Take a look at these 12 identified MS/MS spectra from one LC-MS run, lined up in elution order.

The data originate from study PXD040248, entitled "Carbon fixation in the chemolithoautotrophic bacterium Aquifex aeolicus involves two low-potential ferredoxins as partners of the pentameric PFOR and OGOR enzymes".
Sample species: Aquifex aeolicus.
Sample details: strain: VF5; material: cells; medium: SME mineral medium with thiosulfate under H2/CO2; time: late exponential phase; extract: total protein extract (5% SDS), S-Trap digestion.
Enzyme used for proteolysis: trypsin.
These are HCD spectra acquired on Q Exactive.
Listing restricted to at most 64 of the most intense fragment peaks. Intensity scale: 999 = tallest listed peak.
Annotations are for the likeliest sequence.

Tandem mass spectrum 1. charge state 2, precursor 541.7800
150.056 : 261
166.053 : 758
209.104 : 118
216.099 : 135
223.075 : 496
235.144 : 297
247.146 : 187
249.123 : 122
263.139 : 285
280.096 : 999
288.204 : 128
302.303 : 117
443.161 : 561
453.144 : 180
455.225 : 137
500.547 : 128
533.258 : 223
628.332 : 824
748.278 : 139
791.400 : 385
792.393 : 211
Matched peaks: 628.332: y6+, 791.400: y7+, 533.258: precursor-NH3++, 455.225: b3+, 209.104: y4-NH3++
Putative peptide: KYYPPASEK (confidence 0.90)
Mods: none
Chemical formula: C51H75N11O15
Backbone bonds with an ion: 2 of 8
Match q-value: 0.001

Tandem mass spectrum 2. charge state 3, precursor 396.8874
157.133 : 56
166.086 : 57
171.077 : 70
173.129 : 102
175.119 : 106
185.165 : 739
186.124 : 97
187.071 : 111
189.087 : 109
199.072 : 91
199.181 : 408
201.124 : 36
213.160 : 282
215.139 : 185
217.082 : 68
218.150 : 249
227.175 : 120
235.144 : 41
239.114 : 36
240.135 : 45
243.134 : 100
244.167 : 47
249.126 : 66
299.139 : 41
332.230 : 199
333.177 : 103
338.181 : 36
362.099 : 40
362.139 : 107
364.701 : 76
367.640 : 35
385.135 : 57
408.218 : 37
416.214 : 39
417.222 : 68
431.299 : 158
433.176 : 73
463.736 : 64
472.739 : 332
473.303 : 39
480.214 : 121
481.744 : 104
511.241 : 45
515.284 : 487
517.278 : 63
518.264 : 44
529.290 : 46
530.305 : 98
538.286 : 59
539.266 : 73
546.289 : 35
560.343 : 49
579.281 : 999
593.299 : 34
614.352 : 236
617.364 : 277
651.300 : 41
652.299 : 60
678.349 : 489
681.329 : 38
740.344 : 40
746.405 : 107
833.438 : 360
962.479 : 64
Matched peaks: 199.181: a2+, 833.438: y8+, 472.739: y9-H2O++, 617.364: y6+, 332.230: y3+, 431.299: y4+, 227.175: b2+, 746.405: y7+, 481.744: y9++, 364.701: y7-H2O++, 417.222: y8++, 962.479: y9+, 538.286: y10++, 560.343: y5+, 740.344: b7-H2O+, 408.218: y8-H2O++
Putative peptide: LLESEGEVGKK (confidence 0.99)
Mods: none
Chemical formula: C51H89N13O19
Backbone bonds with an ion: 8 of 10
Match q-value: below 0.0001
Probably co-isolated: IVVM[Oxidation]DAK, charge 2, m/z 396.22; its peaks: 213.160: b2+, 218.150: y2+, 333.177: y3+, 480.214: y4+, 579.281: y5+, 678.349: y6+

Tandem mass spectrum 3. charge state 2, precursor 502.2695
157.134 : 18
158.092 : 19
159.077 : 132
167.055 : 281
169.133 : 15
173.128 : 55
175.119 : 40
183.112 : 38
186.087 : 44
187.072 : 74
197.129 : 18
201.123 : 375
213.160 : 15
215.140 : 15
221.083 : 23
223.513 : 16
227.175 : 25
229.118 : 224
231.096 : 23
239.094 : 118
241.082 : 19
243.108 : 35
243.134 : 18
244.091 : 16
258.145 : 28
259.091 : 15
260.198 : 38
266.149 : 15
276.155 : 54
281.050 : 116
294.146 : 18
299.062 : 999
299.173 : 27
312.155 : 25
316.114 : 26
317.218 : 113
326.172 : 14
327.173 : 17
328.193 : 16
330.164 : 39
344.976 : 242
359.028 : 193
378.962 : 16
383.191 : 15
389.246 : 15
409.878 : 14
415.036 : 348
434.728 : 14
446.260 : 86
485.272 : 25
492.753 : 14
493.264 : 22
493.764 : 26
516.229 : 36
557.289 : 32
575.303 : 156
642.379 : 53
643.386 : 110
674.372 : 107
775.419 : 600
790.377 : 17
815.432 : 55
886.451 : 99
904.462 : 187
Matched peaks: 775.419: y7+, 201.123: a2+, 229.118: b2+, 904.462: y8+, 575.303: y5+, 317.218: y3+, 674.372: y6+, 886.451: y8-H2O+, 446.260: y4+, 330.164: b3+, 260.198: y2+, 557.289: y5-H2O+, 316.114: int EEG, 493.764: precursor-H2O++ iso1, 312.155: b3-H2O+, 493.264: precursor-H2O++
Putative peptide: VETVEEGIK (confidence 0.99)
Mods: none
Chemical formula: C43H74N10O17
Backbone bonds with an ion: 7 of 8
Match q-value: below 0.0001

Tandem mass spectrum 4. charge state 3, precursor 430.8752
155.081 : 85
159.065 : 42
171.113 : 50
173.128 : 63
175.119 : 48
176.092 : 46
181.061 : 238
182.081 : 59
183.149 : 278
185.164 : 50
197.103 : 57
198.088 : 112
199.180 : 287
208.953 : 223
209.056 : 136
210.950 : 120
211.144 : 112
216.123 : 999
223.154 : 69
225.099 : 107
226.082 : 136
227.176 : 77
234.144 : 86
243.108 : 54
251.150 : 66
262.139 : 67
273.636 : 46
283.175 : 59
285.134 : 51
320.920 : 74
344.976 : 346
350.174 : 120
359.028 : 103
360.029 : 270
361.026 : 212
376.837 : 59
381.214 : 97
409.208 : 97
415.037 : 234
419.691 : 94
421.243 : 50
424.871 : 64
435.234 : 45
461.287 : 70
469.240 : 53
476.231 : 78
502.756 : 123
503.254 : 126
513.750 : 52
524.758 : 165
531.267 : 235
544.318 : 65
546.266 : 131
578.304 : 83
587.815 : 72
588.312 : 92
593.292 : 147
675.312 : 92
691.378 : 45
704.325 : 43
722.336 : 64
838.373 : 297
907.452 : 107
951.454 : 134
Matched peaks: 838.373: y6+, 524.758: y8++, 226.082: b2-NH3+, 951.454: y7+, 546.266: y4+, 350.174: y8+++, 225.099: b2-H2O+, 409.208: y3+, 419.691: y6++, 675.312: y5+, 476.231: y7++, 262.139: y2+, 424.871: precursor-H2O+++, 243.108: b2+, 273.636: y4++, 435.234: b4-H2O+
Putative peptide: QNPLYEHFDK (confidence 0.99)
Mods: none
Chemical formula: C59H83N15O18
Backbone bonds with an ion: 7 of 9
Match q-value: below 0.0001
Probably co-isolated: ILGPGKEPDFSK, charge 3, m/z 429.90; its peaks: 227.176: b2+, 234.144: y2+, 381.214: y3+, 593.292: y5+, 722.336: y6+, 907.452: y8+

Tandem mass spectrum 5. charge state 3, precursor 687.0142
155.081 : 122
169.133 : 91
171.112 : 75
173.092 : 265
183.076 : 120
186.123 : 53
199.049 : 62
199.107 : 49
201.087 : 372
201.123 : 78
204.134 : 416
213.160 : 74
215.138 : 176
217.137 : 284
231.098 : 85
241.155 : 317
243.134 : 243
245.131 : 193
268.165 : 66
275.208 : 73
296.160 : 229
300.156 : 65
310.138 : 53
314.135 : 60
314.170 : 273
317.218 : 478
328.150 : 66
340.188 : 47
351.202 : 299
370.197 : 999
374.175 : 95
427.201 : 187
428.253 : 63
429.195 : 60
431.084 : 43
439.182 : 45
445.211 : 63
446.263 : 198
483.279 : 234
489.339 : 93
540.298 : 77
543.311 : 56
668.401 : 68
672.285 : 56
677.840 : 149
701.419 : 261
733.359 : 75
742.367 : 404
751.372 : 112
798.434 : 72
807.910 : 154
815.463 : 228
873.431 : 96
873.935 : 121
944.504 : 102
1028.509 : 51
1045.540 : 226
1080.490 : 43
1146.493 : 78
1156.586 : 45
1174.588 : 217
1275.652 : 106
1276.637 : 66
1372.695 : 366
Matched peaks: 742.367: y13-H2O++, 201.087: b2+, 1372.695: y12+, 217.137: int LM-CO, 314.170: b3+, 173.092: a2+, 701.419: y6+, 243.134: int IE, 296.160: b3-H2O+, 815.463: y7+, 1174.588: y10+, 245.131: int LM, 427.201: b4-H2O+, 215.138: int TL, 807.910: y14++, 677.840: y12-H2O++, 873.935: y15++ iso1, 183.076: b2-H2O+, 751.372: y13++, 1275.652: y11+, 944.504: y8+, 873.431: y15++, 374.175: int MIE, 489.339: y4+, 231.098: int TE, 171.112: int PT-CO, 275.208: y2+, 798.434: y7-NH3+, 328.150: int EPT, 445.211: b4+, 429.195: int PTET, 314.135: int PDT, 672.285: int PTETEN, 310.138: int EPT-H2O, 199.107: int PT, 340.188: int IEP, 1156.586: y10-H2O+
Putative peptide: EALMIEPTETENPDTLKK (confidence 0.99)
Mods: none
Chemical formula: C88H147N21O33S
Backbone bonds with an ion: 12 of 17
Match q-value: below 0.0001

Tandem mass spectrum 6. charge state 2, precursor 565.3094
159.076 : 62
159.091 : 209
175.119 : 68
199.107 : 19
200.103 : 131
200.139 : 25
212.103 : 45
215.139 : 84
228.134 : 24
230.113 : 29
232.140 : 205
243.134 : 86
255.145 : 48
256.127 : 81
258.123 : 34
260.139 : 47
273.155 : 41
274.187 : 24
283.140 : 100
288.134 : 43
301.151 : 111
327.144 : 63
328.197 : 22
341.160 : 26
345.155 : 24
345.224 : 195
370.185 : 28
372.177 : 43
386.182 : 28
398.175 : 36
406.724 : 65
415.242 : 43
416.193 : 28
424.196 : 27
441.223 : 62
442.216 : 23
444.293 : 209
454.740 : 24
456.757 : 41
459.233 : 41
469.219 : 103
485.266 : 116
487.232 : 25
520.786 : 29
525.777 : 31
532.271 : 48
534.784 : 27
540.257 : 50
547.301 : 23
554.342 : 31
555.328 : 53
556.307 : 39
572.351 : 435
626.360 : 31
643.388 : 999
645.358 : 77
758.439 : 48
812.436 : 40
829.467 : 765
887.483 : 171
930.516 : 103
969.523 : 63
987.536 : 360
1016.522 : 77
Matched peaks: 643.388: y6+, 829.467: y7+, 572.351: y5+, 987.536: y9+, 444.293: y4+, 159.091: imm W, 232.140: y2+, 345.224: y3+, 200.103: b3+, 485.266: y9-H2O++, 301.151: b4+, 469.219: b5-H2O+, 930.516: y8+, 283.140: b4-H2O+, 175.119: y1+, 406.724: y7-NH3++, 969.523: y9-H2O+, 327.144: int GTW-H2O, 159.076: int GT, 555.328: y5-NH3+, 540.257: b6-H2O+, 260.139: int TW-CO, 212.103: int AGT-H2O, 288.134: int TW, 415.242: y7++, 456.757: y8-H2O++, 459.233: a5+, 273.155: a4+, 812.436: y7-NH3+, 556.307: precursor-H2O++, 258.123: int WA, 626.360: y6-NH3+, 520.786: y10-H2O++, 230.113: int AGT, 416.193: int AGTW, 386.182: int WAQ, 487.232: b5+, 200.139: int QV-CO, 228.134: int QV, 345.155: int GTW, 328.197: y3-NH3+
Putative peptide: AAGTWAQVLGR (confidence 0.99)
Mods: none
Chemical formula: C50H80N16O14
Backbone bonds with an ion: 9 of 10
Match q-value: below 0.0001
Probably co-isolated: IEELLEEVR, charge 2, m/z 565.31; its peaks: 243.134: b2+, 274.187: y2+, 372.177: b3+, 532.271: y4+, 645.358: y5+, 758.439: y6+, 887.483: y7+, 1016.522: y8+

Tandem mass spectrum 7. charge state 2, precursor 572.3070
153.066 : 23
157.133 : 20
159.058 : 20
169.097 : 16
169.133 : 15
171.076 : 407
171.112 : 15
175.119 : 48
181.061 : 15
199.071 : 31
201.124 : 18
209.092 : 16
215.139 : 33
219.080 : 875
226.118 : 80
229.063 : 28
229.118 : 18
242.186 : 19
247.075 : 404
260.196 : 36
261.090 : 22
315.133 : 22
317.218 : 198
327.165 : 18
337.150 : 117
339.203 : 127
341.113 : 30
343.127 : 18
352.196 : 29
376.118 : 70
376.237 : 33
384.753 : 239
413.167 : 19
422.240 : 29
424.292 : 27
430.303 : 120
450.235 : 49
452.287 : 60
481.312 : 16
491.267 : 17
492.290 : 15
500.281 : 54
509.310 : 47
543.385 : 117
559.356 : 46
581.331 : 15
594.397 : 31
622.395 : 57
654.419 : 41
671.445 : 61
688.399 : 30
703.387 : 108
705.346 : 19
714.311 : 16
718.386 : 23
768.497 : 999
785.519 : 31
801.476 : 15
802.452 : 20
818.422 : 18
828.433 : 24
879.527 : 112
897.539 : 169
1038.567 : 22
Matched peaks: 768.497: y7+, 219.080: a2+, 247.075: b2+, 384.753: y7++, 317.218: y3+, 897.539: y8+, 339.203: int PQL, 430.303: y4+, 543.385: y5+, 879.527: y8-H2O+, 226.118: int PQ, 376.118: b3+, 671.445: y6+, 452.287: int PQLI, 622.395: int PQLIGL, 509.310: int PQLIG, 654.419: y6-NH3+, 260.196: y2+, 376.237: y7-NH3++, 229.063: b2-H2O+, 261.090: int ME, 242.186: y2-H2O+, 714.311: b6+, 171.112: int IG
Putative peptide: DMEPQLIGLK (confidence 0.99)
Mods: none
Chemical formula: C50H86N12O16S
Backbone bonds with an ion: 7 of 9
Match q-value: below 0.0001

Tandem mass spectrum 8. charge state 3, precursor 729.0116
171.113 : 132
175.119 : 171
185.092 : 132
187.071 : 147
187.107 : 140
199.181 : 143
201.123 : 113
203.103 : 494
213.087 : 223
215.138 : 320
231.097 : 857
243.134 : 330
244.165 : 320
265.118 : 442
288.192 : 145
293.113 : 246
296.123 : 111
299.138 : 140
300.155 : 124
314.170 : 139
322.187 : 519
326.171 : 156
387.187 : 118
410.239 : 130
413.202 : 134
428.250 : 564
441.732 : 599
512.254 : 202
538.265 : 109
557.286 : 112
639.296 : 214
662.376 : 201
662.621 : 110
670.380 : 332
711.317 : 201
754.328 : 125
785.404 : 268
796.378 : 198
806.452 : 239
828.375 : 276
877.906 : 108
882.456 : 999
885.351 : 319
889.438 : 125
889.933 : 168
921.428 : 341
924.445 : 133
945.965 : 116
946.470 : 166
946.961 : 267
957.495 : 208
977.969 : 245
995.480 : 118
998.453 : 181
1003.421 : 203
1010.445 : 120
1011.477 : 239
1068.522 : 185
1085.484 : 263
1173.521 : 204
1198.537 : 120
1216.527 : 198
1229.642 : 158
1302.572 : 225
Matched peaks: 231.097: b2+, 322.187: y2+, 203.103: a2+, 921.428: y15++, 828.375: y13++, 977.969: y16++, 213.087: b2-H2O+, 796.378: y13-CH4SO++, 175.119: y1+, 946.470: y16-CH4SO++ iso1, 326.171: b3-H2O+, 413.202: b4-H2O+, 945.965: y16-CH4SO++, 538.265: y4+, 877.906: y14++
Putative peptide: TELSVSYIDHNM[Oxidation]LQTDFR (confidence 0.90)
Mods: oxidation on M12
Chemical formula: C94H145N25O33S
Backbone bonds with an ion: 7 of 17
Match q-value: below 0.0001
Probably co-isolated: YEDVVHMEIGEPDLEPSPK, charge 3, m/z 728.68; its peaks: 244.165: y2+, 293.113: b2+, 428.250: y4+, 670.380: y6+, 785.404: y7+, 882.456: y8+, 1003.421: b8+, 1068.522: y10+, 1173.521: b10+, 1302.572: b11+

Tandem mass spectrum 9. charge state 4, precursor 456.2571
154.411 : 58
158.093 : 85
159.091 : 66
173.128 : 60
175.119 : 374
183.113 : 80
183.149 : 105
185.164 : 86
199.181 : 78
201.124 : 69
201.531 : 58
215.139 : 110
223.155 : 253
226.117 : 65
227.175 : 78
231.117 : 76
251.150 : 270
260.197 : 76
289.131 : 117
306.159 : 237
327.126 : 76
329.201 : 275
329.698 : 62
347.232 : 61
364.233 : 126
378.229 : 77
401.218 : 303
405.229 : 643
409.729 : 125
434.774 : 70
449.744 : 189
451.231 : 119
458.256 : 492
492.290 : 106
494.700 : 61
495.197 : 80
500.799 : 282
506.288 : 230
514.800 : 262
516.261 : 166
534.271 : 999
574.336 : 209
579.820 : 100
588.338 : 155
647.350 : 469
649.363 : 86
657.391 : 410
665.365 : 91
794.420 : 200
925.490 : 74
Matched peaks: 534.271: y4+, 405.229: y3+, 458.256: b8++, 647.350: y5+, 175.119: y1+, 401.218: b7-NH3++, 251.150: b2+, 514.800: b9++, 223.155: a2+, 306.159: y2+, 506.288: b13+++, 794.420: y6+, 449.744: b8-NH3++, 516.261: y4-H2O+, 364.233: b3+, 409.729: b7++, 289.131: y2-NH3+, 579.820: b10-NH3++, 158.093: y1-NH3+, 227.175: int IL, 199.181: int IL-CO, 231.117: int VM
Putative peptide: HILKPDNPLFLEVMR (confidence 0.99)
Mods: none
Chemical formula: C84H136N22O21S
Backbone bonds with an ion: 10 of 14
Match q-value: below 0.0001

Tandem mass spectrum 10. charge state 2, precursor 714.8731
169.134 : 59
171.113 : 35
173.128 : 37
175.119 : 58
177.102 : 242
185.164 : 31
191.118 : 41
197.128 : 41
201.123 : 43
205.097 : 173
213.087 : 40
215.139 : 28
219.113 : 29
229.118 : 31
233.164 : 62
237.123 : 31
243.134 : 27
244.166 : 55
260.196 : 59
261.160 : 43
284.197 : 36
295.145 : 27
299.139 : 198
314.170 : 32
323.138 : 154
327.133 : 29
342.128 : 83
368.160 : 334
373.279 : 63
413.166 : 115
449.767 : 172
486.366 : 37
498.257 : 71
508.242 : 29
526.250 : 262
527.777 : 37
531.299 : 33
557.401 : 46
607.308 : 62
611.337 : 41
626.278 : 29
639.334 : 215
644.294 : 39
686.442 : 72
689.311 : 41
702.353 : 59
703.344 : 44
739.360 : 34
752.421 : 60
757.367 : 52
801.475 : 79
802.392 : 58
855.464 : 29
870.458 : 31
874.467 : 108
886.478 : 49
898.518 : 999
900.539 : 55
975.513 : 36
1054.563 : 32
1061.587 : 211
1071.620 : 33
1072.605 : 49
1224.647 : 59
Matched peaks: 898.518: y8+, 368.160: b3+, 526.250: int PDEAL, 177.102: a2+, 639.334: int PDEALI, 1061.587: y9+, 299.139: int YY-CO, 205.097: b2+, 449.767: y8++, 413.166: int PDEA, 342.128: int PDE, 801.475: y7+, 686.442: y6+, 373.279: y3+, 260.196: y2+, 1224.647: y10+, 557.401: y5+, 213.087: int PD, 486.366: y4+, 531.299: y9++, 314.170: int EAL, 327.133: int YY
Putative peptide: GFYYPDEALILK (confidence 0.99)
Mods: none
Chemical formula: C70H101N13O19
Backbone bonds with an ion: 9 of 11
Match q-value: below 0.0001

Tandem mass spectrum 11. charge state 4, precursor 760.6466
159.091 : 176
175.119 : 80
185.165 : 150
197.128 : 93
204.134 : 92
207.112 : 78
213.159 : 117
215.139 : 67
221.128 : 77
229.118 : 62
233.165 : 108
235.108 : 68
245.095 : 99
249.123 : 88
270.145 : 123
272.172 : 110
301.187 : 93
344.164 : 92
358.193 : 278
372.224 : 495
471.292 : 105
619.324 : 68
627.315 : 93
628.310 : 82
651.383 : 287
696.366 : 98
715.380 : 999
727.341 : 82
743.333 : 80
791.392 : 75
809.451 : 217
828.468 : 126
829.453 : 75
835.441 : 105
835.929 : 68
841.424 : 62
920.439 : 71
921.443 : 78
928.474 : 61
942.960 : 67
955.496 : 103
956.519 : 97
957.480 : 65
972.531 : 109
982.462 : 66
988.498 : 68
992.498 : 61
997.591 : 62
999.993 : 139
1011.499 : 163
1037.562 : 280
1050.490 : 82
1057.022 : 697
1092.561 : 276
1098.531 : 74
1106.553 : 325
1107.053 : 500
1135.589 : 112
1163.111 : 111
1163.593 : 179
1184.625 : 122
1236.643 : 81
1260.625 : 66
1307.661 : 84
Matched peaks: 715.380: y7+, 1057.022: b17++, 1107.053: y19-H2O++, 372.224: y4+, 1106.553: b18++, 651.383: y7-CH4SO+, 1037.562: b9+, 358.193: y7++, 809.451: b7+, 1163.593: y20-H2O++, 159.091: imm W, 185.165: int VI-CO, 999.993: b16++, 828.468: y8+, 1184.625: b10+, 213.159: int VI, 471.292: y5+, 245.095: int PM[Oxidation], 696.366: b6+, 197.128: int PV, 344.164: int PM[Oxidation]V, 204.134: y2+, 619.324: y16+++, 229.118: b2+, 928.474: y16++
Putative peptide: IDDRPVIIDFWVDREENVLPM[Oxidation]VPAGK (confidence 0.99)
Mods: oxidation on M21
Chemical formula: C137H215N35O41S
Backbone bonds with an ion: 12 of 25
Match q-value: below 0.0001

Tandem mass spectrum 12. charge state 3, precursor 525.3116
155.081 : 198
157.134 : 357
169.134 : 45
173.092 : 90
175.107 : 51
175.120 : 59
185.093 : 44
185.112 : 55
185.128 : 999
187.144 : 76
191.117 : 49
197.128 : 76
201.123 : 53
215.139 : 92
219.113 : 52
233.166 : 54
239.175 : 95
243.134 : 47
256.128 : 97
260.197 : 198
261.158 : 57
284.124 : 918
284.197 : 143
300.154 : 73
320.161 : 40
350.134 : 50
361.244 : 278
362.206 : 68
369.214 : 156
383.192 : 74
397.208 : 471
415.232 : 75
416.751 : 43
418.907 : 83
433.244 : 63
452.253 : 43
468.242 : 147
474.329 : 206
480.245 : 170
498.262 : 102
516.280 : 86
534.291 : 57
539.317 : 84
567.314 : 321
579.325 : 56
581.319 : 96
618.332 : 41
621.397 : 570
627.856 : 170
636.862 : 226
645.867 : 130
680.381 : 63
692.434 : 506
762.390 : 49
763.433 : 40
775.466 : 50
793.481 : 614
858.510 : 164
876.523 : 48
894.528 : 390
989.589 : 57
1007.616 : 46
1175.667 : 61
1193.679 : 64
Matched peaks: 185.128: b2+, 284.124: int PGE, 793.481: y7+, 621.397: y5+, 692.434: y6+, 397.208: int PGEL, 894.528: y8+, 157.134: a2+, 567.314: b6+, 361.244: y3+, 636.862: y12-H2O++, 474.329: y4+, 260.197: y2+, 155.081: int PG, 284.197: b3+, 645.867: y12++, 215.139: int LT, 173.092: int TA, 539.317: a6+, 197.128: int VP, 187.144: int LT-CO, 383.192: int VPGE, 300.154: int GEL, 362.206: int FLT, 1193.679: y11+, 433.244: int TAFL, 1175.667: y11-H2O+, 261.158: int FL, 233.166: int FL-CO, 219.113: int AF, 775.466: y7-H2O+, 191.117: int AF-CO, 876.523: y8-H2O+, 243.134: int EL, 1007.616: y9+, 169.134: int VP-CO, 763.433: b8-H2O+, 320.161: int TAF
Putative peptide: IAVPGELTTAFLTLK (confidence 0.99)
Mods: none
Chemical formula: C74H124N16O21
Backbone bonds with an ion: 11 of 14
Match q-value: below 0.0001